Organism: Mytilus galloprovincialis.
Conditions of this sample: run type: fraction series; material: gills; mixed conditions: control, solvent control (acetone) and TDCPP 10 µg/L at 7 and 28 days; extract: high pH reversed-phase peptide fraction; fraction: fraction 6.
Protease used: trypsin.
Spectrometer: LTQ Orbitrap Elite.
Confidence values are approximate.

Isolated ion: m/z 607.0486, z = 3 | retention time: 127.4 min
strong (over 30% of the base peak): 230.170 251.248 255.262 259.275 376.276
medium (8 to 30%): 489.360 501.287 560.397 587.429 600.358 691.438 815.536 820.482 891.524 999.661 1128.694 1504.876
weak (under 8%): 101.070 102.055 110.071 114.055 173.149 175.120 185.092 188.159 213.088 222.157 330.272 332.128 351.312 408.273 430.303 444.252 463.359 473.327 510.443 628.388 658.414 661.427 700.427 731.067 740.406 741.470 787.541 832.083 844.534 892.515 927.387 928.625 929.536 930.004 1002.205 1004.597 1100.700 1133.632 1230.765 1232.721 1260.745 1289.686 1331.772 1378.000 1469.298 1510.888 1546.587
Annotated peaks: 376.276 -> y_1 +K(+229.16), 489.360 -> y_2 +L, 560.397 -> y_3 +A, 691.438 -> y_4 +M, 820.482 -> y_5 +E, 891.524 -> y_6 +A, 1004.597 -> y_7 +I, 1133.632 -> y_8 +E, 1232.721 -> y_9 +V, 587.429 -> b_1 +(+229.16)-K(+229.16), 815.536 -> b_3 +VE, 408.273 -> b_3^2+, 928.625 -> b_4 +I, 999.661 -> b_5 +A, 1128.694 -> b_6 +E, 787.541 -> a_3, 332.128 -> internal AEM, 102.055 -> immonium E, 230.170 -> tag ion
Suggested sequence: (+229.16)-K(+229.16)VEIAEMALK(+229.16)
Confidence: 0.99
Chemical formula: C74[13C]12H150N15[15N]3O21S
Calculated mass: 1818.1257 Da
Precursor mass error: -1.0 ppm
Matched intensity: 37%
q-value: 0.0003
From protein: Cilia- and flagella-associated protein 263 (MGAL_10B007640, A0A8B6G7C8)
Taxon: Mytilus galloprovincialis
Measured neutral mass: 1818.124 Da
Order taken from the database: none